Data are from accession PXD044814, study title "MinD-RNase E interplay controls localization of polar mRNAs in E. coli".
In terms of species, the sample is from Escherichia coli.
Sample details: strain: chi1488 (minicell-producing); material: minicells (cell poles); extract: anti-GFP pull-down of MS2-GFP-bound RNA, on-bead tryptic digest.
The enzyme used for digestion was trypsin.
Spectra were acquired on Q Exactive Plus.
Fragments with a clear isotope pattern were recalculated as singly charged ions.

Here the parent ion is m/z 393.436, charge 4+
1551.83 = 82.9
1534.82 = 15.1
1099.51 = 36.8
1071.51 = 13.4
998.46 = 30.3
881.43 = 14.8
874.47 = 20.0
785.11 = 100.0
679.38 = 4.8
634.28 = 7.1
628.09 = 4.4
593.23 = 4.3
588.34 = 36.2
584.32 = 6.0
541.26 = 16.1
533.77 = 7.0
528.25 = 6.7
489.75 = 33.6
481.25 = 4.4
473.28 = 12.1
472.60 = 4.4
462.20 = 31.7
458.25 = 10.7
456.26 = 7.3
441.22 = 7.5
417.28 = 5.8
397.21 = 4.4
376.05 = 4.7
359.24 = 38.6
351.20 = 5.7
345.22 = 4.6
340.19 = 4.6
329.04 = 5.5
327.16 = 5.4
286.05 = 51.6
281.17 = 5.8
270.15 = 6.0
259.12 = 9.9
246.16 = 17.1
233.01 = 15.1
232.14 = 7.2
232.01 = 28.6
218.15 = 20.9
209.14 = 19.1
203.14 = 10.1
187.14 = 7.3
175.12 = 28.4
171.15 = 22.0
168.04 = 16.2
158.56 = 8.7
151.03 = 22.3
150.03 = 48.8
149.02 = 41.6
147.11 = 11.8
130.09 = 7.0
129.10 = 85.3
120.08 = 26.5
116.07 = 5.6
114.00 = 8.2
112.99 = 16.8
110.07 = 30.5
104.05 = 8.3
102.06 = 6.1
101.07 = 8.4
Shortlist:
1. M(+15.99)KGEMPSDFDAKAK (strong, 90%)
2. MKGEM(+15.99)PSDFDAKAK (very weak, 5%)
The doubt is over which residue is modified.
Molecular formula: C66H107N17O23S2 | Bonds covered: 7 of 13 | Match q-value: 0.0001 | Species: Escherichia coli
Ions assigned (best match): y1-18 (129.10); y9^2 (489.75); b4 (462.20); F immonium (120.08); y2 (218.15); y4^2 (209.14); y8 (881.43); y1 (147.11); M immonium (104.05); y8^2 (441.22); y1-17 (130.09); E immonium (102.06); y4 (417.28); y6 (679.38); y6^2 (340.19)